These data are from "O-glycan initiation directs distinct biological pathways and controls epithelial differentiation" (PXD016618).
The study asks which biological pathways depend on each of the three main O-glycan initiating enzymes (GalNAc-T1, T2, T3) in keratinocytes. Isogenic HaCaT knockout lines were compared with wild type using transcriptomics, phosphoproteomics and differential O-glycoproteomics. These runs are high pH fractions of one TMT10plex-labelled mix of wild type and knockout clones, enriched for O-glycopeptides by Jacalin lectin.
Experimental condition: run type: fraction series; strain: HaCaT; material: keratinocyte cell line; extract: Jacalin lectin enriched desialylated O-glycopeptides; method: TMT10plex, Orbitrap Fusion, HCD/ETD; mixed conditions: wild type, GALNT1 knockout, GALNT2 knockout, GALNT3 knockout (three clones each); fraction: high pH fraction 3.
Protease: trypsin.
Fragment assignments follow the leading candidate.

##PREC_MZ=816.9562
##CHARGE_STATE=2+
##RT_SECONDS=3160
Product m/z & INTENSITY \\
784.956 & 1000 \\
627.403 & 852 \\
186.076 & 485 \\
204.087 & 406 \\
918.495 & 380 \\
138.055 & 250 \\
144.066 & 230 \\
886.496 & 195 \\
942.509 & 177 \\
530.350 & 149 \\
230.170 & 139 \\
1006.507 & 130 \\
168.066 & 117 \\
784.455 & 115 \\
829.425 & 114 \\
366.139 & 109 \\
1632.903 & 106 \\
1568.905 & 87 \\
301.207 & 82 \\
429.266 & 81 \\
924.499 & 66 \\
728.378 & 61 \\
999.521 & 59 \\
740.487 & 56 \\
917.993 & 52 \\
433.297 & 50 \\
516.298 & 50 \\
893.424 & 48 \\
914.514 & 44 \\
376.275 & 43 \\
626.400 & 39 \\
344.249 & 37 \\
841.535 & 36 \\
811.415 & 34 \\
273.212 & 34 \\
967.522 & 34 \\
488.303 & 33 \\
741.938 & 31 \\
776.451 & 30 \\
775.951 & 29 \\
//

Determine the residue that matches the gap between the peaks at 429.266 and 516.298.
The gap comes to 87.032. The residue that fits is serine (S), residue mass 87.032.

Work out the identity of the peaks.
y1+ 376.275
y2+ 433.297
y3+ 530.350
y4+ 627.403
y5+ 740.487
y6+ 841.535
b1+ 301.207
b2+ 429.266
b3+ 516.298
b6+ 893.424
b7+ 1006.507
b5-CH4SO+ 728.378
b6-CH4SO+ 829.425
b7-CH4SO+ 942.509
a1+ 273.212
a3+ 488.303
precursor-CH4SO++ 784.956
precursor+ 1632.903
cleaved tag 230.170

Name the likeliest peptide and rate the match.
[TMT6plex]-AQSM[Oxidation]ETLPPGK[TMT6plex], 0.99

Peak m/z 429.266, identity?
The peak at m/z 429.266 comes from b2+, that is, the first 2 residues (AQ), charge 1+.

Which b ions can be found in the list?
b1, b2, b3, b6 and b7.

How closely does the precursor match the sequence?
The computed m/z is 816.9552; the error is therefore +1.2 ppm.